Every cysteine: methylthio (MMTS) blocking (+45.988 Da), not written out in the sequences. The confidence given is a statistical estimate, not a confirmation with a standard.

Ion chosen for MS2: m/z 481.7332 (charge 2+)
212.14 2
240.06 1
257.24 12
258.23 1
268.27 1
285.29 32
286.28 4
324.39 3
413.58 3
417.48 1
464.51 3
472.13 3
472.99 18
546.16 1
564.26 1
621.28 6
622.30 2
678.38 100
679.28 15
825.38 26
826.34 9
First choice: HFGGFNQR
Reliability: firm, 99%
PTMs: none
Intensity explained: 91%
Backbone bonds with an ion: 3 of 7
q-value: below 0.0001
Precursor neutral mass: 961.452 Da
Fragment matches:
212.14 2 ?
240.06 1 ?
257.24 12 a2+
258.23 1 ?
268.27 1 ?
285.29 32 b2+ or y2-H2O+
286.28 4 ?
324.39 3 ?
413.58 3 y7++
417.48 1 ?
464.51 3 ?
472.13 3 ?
472.99 18 p-H2O++
546.16 1 ?
564.26 1 ?
621.28 6 y5+
622.30 2 y5+ 13C
678.38 100 y6+
679.28 15 y6+ 13C
825.38 26 y7+
826.34 9 y7+ 13C

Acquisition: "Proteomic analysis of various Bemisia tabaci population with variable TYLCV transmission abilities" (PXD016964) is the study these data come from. Sampled organism(s): Bemisia tabaci. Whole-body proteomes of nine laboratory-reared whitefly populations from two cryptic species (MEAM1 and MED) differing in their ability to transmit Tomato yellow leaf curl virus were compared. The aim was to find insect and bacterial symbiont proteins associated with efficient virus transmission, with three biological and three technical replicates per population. Adults ground in liquid nitrogen, TCA-acetone precipitation, urea solubilisation, DTT reduction, MMTS blocking, trypsin digestion, SPE desalting; nanoLC C18 on LTQ Orbitrap Velos, top-10 DDA, triplicate injections with blanks. The sample: material: whole adult insects; medium: cotton seedlings. Peptides were generated by digestion with trypsin. Analysis was carried out on LTQ Orbitrap Velos. Fragments were measured at unit resolution, so match them within 0.5 m/z.